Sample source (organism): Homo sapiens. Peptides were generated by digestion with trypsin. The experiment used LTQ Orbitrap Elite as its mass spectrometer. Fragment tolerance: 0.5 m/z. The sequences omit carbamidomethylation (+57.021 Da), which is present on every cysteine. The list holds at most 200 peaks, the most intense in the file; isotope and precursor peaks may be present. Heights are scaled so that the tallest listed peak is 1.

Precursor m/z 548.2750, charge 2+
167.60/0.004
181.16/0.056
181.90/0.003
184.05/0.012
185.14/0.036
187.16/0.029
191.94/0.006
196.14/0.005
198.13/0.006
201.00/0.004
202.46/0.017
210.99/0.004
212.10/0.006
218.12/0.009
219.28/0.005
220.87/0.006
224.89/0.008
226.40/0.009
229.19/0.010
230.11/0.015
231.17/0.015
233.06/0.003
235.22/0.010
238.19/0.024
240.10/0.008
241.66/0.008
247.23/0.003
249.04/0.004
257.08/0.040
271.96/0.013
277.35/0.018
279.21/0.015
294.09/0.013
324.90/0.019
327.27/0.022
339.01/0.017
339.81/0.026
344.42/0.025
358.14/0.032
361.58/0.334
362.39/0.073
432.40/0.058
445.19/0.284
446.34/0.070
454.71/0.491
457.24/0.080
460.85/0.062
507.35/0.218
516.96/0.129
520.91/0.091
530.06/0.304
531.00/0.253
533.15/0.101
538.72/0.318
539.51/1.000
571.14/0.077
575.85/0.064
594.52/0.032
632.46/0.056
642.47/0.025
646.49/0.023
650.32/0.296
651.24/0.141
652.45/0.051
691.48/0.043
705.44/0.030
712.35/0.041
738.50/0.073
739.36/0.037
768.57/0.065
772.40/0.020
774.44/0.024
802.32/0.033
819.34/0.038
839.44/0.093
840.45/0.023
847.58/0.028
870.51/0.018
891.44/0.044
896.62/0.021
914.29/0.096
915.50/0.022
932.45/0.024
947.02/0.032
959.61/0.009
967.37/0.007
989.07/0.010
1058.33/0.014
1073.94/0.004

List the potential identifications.
1. GAGATSGSPPAGR(+10) (confidence 99%)

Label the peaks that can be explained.
185.14 is y1 | 257.08 is b4 | 358.14 is b5 | 445.19 is b6 | 446.34 is b6 isotope | 507.35 is y5 | 539.51 is prec-H2O²⁺ | 738.50 is y8 | 739.36 is y8 isotope | 839.44 is y9 | 840.45 is y9 isotope

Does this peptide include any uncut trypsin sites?
No site was missed.

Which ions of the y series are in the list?
y1, y5, y8 and y9.

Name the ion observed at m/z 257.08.
Peak at m/z 257.08, assigned b4: the first 4 residues (GAGA), charge 1+.

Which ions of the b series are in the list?
b4, b5 and b6.